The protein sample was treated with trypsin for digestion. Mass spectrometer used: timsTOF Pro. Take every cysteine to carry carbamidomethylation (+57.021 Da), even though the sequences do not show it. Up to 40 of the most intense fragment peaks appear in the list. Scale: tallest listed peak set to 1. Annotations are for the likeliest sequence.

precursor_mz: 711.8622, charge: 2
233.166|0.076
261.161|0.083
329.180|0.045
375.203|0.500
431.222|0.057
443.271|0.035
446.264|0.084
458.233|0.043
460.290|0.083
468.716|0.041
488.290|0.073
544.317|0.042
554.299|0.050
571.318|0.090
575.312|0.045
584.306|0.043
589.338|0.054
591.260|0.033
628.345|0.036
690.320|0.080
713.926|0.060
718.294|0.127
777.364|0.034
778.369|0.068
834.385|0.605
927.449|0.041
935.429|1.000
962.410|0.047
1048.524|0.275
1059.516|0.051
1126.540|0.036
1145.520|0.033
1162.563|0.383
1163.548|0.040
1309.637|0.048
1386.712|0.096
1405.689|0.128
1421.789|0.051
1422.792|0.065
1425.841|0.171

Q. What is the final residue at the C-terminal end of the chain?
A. Lysine (K).

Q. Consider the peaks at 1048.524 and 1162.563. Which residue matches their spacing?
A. gap=114.039; residue=asparagine (N); residue mass=114.043

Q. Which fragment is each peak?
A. y(4) 446.264 | y(5) 575.312 | y(7) 777.364 | y(8) 834.385 | y(9) 935.429 | y(10) 1048.524 | y(11) 1162.563 | y(12) 1309.637 | b(2) 261.161 | b(3) 375.203 | b(4) 488.290 | b(5) 589.338 | y(11)-NH3 1145.520 | b(5)-H2O 571.318 | b(6)-H2O 628.345 | a(2) 233.166

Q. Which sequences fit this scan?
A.
- IFNLTGSDEEVAK (99%)